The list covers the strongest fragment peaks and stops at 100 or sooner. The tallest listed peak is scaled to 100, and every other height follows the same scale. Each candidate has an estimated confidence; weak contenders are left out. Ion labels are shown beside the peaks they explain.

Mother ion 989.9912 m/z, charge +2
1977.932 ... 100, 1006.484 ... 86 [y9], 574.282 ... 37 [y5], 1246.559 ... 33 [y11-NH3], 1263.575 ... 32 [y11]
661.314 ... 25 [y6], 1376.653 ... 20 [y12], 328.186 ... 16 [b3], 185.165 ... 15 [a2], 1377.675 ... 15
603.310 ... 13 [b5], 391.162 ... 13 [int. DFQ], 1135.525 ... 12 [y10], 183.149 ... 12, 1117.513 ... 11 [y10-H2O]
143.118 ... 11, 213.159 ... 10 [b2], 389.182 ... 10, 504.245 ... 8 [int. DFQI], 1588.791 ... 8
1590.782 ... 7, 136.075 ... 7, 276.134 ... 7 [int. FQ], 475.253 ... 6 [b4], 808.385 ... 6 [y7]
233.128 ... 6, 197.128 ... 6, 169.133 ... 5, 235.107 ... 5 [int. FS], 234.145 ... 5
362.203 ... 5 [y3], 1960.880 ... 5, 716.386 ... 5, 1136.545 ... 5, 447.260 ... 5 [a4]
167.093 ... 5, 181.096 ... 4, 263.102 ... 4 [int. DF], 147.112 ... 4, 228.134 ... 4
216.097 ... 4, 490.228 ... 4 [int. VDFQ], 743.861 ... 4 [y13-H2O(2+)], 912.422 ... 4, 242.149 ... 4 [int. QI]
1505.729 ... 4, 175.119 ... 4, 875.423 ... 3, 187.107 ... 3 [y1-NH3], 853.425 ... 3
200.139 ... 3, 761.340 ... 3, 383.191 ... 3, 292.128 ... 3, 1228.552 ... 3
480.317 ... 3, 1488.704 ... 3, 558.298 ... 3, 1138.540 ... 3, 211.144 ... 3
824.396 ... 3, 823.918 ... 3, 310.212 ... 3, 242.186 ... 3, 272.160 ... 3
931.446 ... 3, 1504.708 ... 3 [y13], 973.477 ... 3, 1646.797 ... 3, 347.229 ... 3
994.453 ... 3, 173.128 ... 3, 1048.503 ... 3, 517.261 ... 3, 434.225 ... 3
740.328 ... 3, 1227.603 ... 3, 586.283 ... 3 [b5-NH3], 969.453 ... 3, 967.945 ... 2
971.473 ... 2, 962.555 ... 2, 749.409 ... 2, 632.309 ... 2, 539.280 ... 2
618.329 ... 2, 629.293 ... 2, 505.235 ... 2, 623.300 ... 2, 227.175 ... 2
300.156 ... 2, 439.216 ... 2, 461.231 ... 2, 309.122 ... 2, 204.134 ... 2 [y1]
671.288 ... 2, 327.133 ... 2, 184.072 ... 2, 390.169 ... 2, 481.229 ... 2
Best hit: LVDFQIQEPTFSPDGTK[Carbamidomethyl] 0.40 or LVDFQIQEPTFSPD[Carbamidomethyl]GTK 0.10

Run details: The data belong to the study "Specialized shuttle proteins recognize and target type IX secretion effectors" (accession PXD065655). The sample under study is from Flavobacterium johnsoniae. Sample conditions: strain: CJ1827 (streptomycin-resistant derivative of ATCC 17061); material: cell lysate; medium: Casitone Yeast Extract (CYE); extract: anti-GFP co-immunoprecipitation after DSSO cross-linking. Proteolysis: trypsin. Instrument = Q Exactive Plus. Note that fragments of known charge are reported as if singly charged.